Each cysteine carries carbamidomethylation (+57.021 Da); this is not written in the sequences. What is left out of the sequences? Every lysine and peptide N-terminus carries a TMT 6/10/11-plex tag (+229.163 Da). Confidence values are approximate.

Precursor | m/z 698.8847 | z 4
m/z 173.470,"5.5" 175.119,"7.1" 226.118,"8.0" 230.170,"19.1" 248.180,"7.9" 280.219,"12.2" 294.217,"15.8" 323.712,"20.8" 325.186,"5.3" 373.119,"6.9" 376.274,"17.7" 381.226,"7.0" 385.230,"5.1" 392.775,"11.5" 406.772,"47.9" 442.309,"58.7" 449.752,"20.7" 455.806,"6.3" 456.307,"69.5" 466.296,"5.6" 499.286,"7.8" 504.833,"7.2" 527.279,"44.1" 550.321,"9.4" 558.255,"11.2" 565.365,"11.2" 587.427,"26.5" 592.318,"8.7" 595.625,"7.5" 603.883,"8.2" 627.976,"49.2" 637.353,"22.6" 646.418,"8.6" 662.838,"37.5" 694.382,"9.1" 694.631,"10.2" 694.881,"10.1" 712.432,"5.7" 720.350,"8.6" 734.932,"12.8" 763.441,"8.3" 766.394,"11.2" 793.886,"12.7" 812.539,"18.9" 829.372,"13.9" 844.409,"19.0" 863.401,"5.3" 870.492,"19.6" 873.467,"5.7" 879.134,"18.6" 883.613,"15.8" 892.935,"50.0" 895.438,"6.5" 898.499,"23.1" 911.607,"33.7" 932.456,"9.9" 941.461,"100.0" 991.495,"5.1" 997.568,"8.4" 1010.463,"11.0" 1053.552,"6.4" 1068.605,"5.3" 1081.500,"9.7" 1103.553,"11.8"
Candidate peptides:
#1 KPQVPPTFDGVDYEDNKR: secure, 99%
Modified residues: only the fixed ones
Calculated monoisotopic mass: 2791.5113 Da
Error: -0.6 ppm
Cleavages seen: 13 of 17
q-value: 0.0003
Fragment assignments:
* 941.461 = y14++
* 456.307 = b4++
* 892.935 = y13++
* 627.976 = y14+++
* 406.772 = b3++
* 527.279 = y6++
* 662.838 = y9++
* 911.607 = b4
* 587.427 = b1
* 323.712 = y3++
* 870.492 = b12++
* 230.170 = cleaved tag
* 844.409 = y12++
* 812.539 = b3
* 294.217 = b1++
* 883.613 = a4
* 734.932 = b9++
* 793.886 = y11++
* 1103.553 = y17++
* 558.255 = PPTFD internal
* 694.631 = precursor-NH3++++
* 694.881 = precursor-NH3++++ 13C
* 932.456 = y14-H2O++
* 694.382 = precursor-H2O++++
* 720.350 = y10++
* 646.418 = y3
* 763.441 = b10++
* 603.883 = b7++
* 226.118 = PQ internal
* 595.625 = y13+++
* 504.833 = b5++
* 175.119 = y1
* 381.226 = y4++
* 1053.552 = y6
* 873.467 = b17+++
* 325.186 = PQV internal

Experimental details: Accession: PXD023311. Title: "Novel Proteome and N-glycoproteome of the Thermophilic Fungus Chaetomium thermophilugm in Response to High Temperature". The sample was obtained from Thermochaetoides thermophila. The sample: strain: CGMCC 3.17990; material: mycelium; medium: CCM medium; time: 3 days growth; temperature: 30, 50 and 55 °C mixed in one TMT set; fraction: 4. Peptides were produced with trypsin as the protease. The instrument was Q Exactive Plus, and the fragmentation method was HCD.